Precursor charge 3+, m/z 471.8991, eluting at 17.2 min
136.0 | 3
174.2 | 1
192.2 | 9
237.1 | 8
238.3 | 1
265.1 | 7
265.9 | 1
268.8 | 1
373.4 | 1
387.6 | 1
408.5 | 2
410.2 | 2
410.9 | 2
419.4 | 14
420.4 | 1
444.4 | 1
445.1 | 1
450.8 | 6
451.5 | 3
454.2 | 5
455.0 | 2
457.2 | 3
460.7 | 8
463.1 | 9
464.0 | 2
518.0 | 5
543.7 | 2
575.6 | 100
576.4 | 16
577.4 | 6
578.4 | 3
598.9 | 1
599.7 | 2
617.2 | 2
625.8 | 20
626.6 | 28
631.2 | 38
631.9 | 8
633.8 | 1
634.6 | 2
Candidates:
1. YTDRPGM(+15.99)PYVAK [0.99]
Modified residues: oxidation on M7
Molecular formula: C63H96N16O19S
Theoretical neutral mass: 1412.6758 Da
Error: -0.3 ppm
Matched intensity: 40%
Backbone bonds with an ion: 3 of 11
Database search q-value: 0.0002
Neutral mass: 1412.675 Da
Stretches of unproven order: Y1-T2, R4-M7, P8-K12
Explained peaks: y9 2+ = 518.0, y10 2+ = 575.6, b2 = 265.1, b7 2+ = 419.4, a2 = 237.1

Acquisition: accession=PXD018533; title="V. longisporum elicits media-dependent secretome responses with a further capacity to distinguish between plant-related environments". The sample is from Verticillium longisporum. Experimental condition: strain: Vl43; material: culture supernatant (exoproteome); medium: simulated xylem medium; time: 4 days in test medium after 4 days pre-culture. The proteins underwent trypsin digestion. Which instrument and fragmentation? LTQ Orbitrap Velos and CID. Fragment tolerance: 0.5 m/z.